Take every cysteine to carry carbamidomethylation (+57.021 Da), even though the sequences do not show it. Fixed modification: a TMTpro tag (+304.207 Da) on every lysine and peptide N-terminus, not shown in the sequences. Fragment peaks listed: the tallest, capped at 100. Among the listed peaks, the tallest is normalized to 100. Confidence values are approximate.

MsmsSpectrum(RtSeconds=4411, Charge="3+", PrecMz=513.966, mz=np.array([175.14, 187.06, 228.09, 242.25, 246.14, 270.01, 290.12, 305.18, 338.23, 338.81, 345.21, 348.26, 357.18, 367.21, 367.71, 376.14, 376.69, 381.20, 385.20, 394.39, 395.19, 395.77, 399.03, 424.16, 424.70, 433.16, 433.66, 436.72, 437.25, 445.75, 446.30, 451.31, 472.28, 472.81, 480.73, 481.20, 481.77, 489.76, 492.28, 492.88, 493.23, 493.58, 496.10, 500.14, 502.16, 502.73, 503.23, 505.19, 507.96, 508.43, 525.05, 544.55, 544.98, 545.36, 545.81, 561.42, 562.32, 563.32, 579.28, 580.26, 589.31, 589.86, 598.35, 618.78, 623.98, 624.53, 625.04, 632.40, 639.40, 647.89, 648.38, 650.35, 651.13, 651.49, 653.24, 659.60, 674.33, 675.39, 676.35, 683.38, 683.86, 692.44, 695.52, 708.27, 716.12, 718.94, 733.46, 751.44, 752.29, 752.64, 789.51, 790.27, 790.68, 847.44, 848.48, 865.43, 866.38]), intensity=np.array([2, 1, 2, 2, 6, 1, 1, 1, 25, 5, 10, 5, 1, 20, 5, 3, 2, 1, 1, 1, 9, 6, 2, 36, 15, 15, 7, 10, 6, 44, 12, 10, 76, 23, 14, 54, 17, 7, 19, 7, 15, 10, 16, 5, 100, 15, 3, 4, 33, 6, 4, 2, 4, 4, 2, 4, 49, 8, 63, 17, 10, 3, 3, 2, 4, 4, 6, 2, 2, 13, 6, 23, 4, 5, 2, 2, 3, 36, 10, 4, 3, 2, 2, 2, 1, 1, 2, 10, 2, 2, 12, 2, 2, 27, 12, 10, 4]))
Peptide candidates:
  GSIINTASFVAR [almost certain]
Modified residues: only the fixed ones | Molecular formula: C62[13C]7H115N17[15N]2O20 | Explained intensity: 59% | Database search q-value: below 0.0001 | Precursor neutral mass: 1538.876 Da | Order taken from the database: G1-I3
Ion assignments: {"246.14": "y2+", "345.21": "y3+", "492.28": "y4+", "579.28": "y5+", "650.35": "y6+", "751.44": "y7+", "376.14": "y7++", "865.43": "y8+", "433.16": "y8++", "489.76": "y9++", "562.32": "b3+", "675.39": "b4+", "338.23": "b4++", "789.51": "b5+", "445.75": "b6++", "481.20": "b7++", "598.35": "b9++", "647.89": "b10++", "683.38": "b11++", "228.09": "y2-H2O+", "367.21": "y7-H2O++", "847.44": "y8-H2O+", "436.72": "b6-H2O++", "472.28": "b7-H2O++", "589.31": "b9-H2O++", "507.96": "parent-H2O+++", "563.32": "b3+ iso1", "580.26": "y5+ iso1", "676.35": "b4+ iso1", "752.29": "y7+ iso1", "848.48": "y8-H2O+ iso1", "866.38": "y8+ iso1"}

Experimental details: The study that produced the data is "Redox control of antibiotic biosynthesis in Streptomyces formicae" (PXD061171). The biological source of the sample is Streptomyces formicae. Recorded for this sample: material: whole-cell biomass; medium: SFM agar; time: 5 days growth. Digested with trypsin. How were the spectra acquired? On Orbitrap Eclipse, using CID. Expect fragment mass errors of up to 0.5 m/z.